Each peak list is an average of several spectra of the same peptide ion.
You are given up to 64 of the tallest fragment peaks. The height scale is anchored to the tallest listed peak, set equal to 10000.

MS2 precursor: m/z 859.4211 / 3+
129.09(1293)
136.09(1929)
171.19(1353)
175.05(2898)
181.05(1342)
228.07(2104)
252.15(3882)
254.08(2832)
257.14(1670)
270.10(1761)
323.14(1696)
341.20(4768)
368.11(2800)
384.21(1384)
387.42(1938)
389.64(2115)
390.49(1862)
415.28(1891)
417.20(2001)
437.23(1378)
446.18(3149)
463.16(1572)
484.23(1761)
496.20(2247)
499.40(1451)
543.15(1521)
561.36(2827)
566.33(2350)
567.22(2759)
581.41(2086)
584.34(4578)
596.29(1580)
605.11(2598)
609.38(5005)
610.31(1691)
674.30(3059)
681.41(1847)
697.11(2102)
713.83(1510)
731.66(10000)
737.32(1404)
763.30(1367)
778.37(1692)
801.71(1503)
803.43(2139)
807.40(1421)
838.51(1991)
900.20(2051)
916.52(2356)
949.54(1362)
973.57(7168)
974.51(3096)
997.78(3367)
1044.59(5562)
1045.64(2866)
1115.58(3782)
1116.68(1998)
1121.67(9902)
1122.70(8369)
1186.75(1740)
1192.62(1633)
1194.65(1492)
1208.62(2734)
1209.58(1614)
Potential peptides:
- QQQQAPPPPGYPTAAAGLEQEQGGR (near certain)
Elemental formula: C110H170N34O38; Calculated monoisotopic mass: 2575.2415 Da; Intensity explained: 42%; Cleavages seen: 14 of 24; Residues the ladder does not order: Q3-A5, P8-Y11, P12-T13, Q20-E21, Q22-G24
Assigned peaks:
129.09(1293) "unassigned"
136.09(1929) "immonium Y"
171.19(1353) "unassigned"
175.05(2898) "y1"
181.05(1342) "unassigned"
228.07(2104) "unassigned"
252.15(3882) "unassigned"
254.08(2832) "unassigned"
257.14(1670) "b2"
270.10(1761) "unassigned"
323.14(1696) "unassigned"
341.20(4768) "b6++"
368.11(2800) "unassigned"
384.21(1384) "unassigned"
387.42(1938) "unassigned"
389.64(2115) "unassigned"
390.49(1862) "unassigned"
415.28(1891) "unassigned"
417.20(2001) "y4"
437.23(1378) "unassigned"
446.18(3149) "unassigned"
463.16(1572) "unassigned"
484.23(1761) "unassigned"
496.20(2247) "unassigned"
499.40(1451) "unassigned"
543.15(1521) "unassigned"
561.36(2827) "unassigned"
566.33(2350) "b5-H2O"
567.22(2759) "unassigned"
581.41(2086) "unassigned"
584.34(4578) "b5"
596.29(1580) "unassigned"
605.11(2598) "unassigned"
609.38(5005) "unassigned"
610.31(1691) "unassigned"
674.30(3059) "y6"
681.41(1847) "b6"
697.11(2102) "unassigned"
713.83(1510) "unassigned"
731.66(10000) "b14++"
737.32(1404) "unassigned"
763.30(1367) "unassigned"
778.37(1692) "b7"
801.71(1503) "unassigned"
803.43(2139) "y7"
807.40(1421) "unassigned"
838.51(1991) "unassigned"
900.20(2051) "y18++"
916.52(2356) "y8"
949.54(1362) "unassigned"
973.57(7168) "y9"
974.51(3096) "y9 M+1"
997.78(3367) "unassigned"
1044.59(5562) "y10"
1045.64(2866) "y10 M+1"
1115.58(3782) "y11"
1116.68(1998) "y11 M+1"
1121.67(9902) "unassigned"
1122.70(8369) "unassigned"
1186.75(1740) "y12"
1192.62(1633) "b11"
1194.65(1492) "unassigned"
1208.62(2734) "unassigned"
1209.58(1614) "unassigned"

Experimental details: Species of origin: Zea mays. Fragmentation technique: HCD. Fragments were measured at unit resolution, so match them within 0.5 m/z.